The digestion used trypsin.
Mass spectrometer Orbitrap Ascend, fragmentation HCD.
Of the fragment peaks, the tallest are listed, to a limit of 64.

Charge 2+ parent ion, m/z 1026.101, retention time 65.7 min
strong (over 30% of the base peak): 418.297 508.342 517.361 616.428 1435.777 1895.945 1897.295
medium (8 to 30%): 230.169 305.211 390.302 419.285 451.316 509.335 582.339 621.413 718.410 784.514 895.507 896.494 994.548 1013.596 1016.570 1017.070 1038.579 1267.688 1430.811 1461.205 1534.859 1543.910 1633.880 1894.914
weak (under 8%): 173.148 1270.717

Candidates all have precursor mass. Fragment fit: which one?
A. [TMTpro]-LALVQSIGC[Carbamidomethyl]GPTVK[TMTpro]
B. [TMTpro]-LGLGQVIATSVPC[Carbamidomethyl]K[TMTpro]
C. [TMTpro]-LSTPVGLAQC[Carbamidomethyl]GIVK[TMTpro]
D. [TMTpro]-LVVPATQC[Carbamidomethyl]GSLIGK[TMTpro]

D - [TMTpro]-LVVPATQC[Carbamidomethyl]GSLIGK[TMTpro].

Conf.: 99%
Fragment assignments: 305.21 whole tag; 390.30 a(1); 418.30 b(1); 451.32 y(1); 508.34 y(2); 517.36 b(2); 616.43 b(3); 621.41 y(3); 718.41 y(11)^2; 784.51 b(5); 1038.58 y(7); 1267.69 y(9); 1430.81 b(11); 1435.78 y(11); 1534.86 y(12); 1543.91 b(12)